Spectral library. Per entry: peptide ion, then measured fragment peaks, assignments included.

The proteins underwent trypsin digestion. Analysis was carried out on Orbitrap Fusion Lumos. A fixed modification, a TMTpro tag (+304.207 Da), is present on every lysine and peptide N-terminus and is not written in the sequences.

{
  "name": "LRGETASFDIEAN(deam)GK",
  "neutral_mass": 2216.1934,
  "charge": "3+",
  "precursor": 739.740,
  "mz_array": [201.12, 226.82, 230.17, 305.21, 312.19, 347.71, 350.14, 351.22, 353.23, 354.22, 388.29, 422.75, 451.32, 466.78, 468.25, 496.29, 508.34, 510.29, 569.83, 583.83, 605.35, 623.37, 641.34, 694.41, 697.88, 698.39, 748.91, 762.40, 762.91, 797.92, 805.44, 823.45, 855.44, 855.94, 915.52, 932.55, 936.53, 991.58, 1019.58, 1028.54, 1029.04, 1031.04, 1032.04, 1120.54, 1122.54, 1124.55, 1126.56, 1138.66, 1166.65, 1264.65, 1281.68, 1368.68, 1369.69, 1394.77, 1495.80, 1496.82, 1523.80, 1554.74, 1555.74, 1594.83, 1709.87, 1710.87, 1903.96, 1906.96],
  "intensity_array": [21, 116, 49, 36, 44, 18, 24, 22, 22, 19, 28, 20, 111, 19, 24, 25, 394, 64, 40, 41, 53, 340, 999, 287, 133, 151, 48, 266, 276, 61, 46, 122, 61, 85, 21, 23, 55, 20, 39, 42, 59, 84, 175, 26, 27, 37, 73, 29, 23, 31, 238, 21, 25, 25, 24, 24, 48, 28, 36, 18, 25, 33, 18, 24],
  "label": ["", "", "", "whole tag", "y3 2+", "y4 2+", "SFD internal", "", "", "", "", "b5-NH3 2+", "y1", "b6 2+", "", "", "y2", "b7 2+", "", "b8 2+", "", "y3", "b9 2+", "y4", "b10 2+", "b10 2+ iso1", "", "b11 2+", "b11 2+ iso1", "b12 2+", "y5-H2O", "y5", "b13 2+", "b13 2+ iso1", "b6-NH3", "b6", "y6", "a7", "b7", "", "", "", "", "", "", "", "", "a8", "b8", "b9-NH3", "b9", "", "", "b10", "a11", "", "b11", "", "", "b12", "b13", "b13 iso1", "", ""]
}
ID confidence: confident, 99%